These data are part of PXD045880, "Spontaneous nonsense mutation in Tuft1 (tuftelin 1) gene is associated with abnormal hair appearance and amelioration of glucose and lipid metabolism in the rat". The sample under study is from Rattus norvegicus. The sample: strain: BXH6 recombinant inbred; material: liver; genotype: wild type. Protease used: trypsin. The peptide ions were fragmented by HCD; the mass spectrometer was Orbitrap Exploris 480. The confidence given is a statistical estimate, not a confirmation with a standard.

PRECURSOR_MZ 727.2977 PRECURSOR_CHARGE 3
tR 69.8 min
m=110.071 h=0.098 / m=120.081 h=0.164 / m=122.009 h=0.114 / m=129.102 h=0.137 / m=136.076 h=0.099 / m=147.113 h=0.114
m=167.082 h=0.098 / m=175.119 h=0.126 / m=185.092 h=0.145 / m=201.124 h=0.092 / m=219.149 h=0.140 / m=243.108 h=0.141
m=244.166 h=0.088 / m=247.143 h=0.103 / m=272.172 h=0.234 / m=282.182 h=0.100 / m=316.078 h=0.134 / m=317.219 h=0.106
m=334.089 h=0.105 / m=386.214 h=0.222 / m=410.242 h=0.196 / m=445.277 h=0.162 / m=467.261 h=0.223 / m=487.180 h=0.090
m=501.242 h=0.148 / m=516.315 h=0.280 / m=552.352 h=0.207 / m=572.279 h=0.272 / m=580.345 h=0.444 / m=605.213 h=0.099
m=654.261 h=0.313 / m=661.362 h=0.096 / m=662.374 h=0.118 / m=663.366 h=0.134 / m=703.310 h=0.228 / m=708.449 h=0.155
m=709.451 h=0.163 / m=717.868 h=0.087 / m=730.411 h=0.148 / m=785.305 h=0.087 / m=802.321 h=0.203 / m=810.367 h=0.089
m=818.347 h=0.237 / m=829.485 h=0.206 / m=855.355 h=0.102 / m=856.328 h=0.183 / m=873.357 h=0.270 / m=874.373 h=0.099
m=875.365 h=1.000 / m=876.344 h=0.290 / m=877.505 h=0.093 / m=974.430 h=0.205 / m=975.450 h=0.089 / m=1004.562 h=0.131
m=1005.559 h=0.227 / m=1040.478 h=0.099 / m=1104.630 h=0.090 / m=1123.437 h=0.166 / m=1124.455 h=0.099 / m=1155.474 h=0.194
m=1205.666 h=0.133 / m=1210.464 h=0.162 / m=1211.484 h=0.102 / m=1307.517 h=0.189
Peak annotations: y1 = 175.119 | y2 = 272.172 | y3 = 386.214 | y4 = 501.242 | y5 = 572.279 | y6 = 703.310 | y7 = 818.347 | y8 = 875.365 | y9 = 974.430 | y10 = 1123.437 | y11 = 1210.464 | y12 = 1307.517 | y12^2 = 654.261 | b2 = 243.108 | b4 = 487.180 | b7 = 802.321 | b8 = 873.357 | b7-17 = 785.305 | b8-18 = 855.355 | b8-17 = 856.328 | internal PS-18 = 167.082 | internal PS = 185.092 | internal PSC[Methylthio]-18 = 316.078 | internal PSC[Methylthio] = 334.089
ID: NQEDSEVAPSC[Methylthio]VGDMADNPR, probability 99%
Modifications: methylthio (MMTS) blocking on C11 | Calculated mass: 2178.8616 Da | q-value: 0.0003 | Precursor neutral mass: 2178.871 Da | Residues whose order the peaks leave open: N1-Q2, E3-D4, S5-V7